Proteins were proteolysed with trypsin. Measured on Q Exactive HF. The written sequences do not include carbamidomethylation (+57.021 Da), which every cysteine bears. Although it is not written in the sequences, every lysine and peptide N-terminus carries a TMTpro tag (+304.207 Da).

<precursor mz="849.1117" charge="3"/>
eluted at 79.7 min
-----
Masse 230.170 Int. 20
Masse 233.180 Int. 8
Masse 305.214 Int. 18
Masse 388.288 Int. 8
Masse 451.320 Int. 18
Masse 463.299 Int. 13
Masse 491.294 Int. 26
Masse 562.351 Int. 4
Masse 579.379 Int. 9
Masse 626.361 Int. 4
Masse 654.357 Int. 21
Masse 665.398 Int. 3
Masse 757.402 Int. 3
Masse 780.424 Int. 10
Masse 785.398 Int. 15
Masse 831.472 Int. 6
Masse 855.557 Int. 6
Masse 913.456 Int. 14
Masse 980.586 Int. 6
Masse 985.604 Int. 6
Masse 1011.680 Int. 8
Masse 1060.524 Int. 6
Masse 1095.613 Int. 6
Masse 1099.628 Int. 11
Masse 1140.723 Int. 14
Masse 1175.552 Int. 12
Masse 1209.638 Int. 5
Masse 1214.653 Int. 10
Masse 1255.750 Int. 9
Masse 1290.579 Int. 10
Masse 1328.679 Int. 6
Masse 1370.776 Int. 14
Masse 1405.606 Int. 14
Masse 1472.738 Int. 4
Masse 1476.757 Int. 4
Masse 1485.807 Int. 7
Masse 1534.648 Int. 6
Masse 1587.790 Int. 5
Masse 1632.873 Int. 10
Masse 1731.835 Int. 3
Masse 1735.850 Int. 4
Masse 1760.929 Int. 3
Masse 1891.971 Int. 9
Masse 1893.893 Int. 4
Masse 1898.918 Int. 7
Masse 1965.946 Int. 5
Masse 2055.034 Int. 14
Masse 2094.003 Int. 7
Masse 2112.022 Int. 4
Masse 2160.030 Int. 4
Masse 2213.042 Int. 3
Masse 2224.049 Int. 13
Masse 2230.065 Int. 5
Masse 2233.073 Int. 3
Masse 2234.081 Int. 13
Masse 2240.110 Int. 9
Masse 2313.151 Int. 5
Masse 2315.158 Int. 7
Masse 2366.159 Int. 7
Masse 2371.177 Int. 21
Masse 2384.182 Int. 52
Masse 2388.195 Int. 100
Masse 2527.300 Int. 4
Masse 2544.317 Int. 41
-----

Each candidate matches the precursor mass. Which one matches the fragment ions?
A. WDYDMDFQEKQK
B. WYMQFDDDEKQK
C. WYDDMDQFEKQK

B, peptide WYMQFDDDEKQK. b and y ions matched in the spectrum: 9 for A, 20 for B and 11 for C.

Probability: 0.99
Peaks accounted for:
tag ion: 305.214
y1: 451.320
a1: 463.299
b1: 491.294
y2-NH3: 562.351
y2: 579.379
a2: 626.361
b2: 654.357
a3: 757.402
b3: 785.398
b4: 913.456
y3: 1011.680
b5: 1060.524
y4: 1140.723
b6: 1175.552
y5: 1255.750
b7: 1290.579
y6: 1370.776
b8: 1405.606
y7: 1485.807
b9: 1534.648
y8: 1632.873
y9: 1760.929
y10: 1891.971
y11: 2055.034